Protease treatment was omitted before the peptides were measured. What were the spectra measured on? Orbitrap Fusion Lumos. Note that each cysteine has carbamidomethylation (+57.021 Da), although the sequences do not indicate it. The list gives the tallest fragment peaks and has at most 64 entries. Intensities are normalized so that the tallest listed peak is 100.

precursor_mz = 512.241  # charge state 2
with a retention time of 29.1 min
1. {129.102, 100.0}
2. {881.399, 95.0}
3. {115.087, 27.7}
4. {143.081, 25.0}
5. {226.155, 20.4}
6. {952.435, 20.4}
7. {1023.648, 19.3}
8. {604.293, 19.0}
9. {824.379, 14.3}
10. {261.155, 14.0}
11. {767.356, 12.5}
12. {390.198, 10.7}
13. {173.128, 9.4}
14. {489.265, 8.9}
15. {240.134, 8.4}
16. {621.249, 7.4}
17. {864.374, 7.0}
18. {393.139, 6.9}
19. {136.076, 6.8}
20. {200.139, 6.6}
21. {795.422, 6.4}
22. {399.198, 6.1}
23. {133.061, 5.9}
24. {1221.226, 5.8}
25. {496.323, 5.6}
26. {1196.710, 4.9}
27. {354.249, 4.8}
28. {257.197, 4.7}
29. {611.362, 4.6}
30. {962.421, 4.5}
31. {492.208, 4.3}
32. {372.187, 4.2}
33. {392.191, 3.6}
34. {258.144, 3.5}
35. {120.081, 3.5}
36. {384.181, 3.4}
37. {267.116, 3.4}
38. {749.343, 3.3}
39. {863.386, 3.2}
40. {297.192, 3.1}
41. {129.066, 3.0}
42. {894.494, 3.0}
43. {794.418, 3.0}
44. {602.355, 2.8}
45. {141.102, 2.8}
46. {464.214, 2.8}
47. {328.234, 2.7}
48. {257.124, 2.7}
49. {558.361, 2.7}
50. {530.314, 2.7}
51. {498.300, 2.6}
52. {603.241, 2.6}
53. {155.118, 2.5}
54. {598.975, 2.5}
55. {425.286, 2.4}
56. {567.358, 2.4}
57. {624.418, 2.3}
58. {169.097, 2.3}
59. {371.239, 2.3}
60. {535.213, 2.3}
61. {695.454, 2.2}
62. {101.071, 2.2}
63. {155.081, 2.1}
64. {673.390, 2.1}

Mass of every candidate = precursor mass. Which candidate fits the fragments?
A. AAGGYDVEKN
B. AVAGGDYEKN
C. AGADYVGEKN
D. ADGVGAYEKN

AAGGYDVEKN, candidate A. b and y ions that find a matching peak: 13 for A, 4 for B, 6 for C and 4 for D.

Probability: 0.99
What each peak is: 101.071: int(AG-CO); 115.087: a2; 129.066: int(AG); 133.061: y1; 136.076: imm Y; 143.081: b2; 240.134: int(EK-H2O); 257.124: b4; 258.144: int(EK); 261.155: y2; 372.187: y3-H2O; 384.181: y6(2+); 390.198: y3; 393.139: int(GGYD); 489.265: y4; 535.213: b6; 604.293: y5; 749.343: y6-H2O; 767.356: y6; 824.379: y7; 863.386: y8-H2O; 864.374: y8-NH3; 881.399: y8; 952.435: y9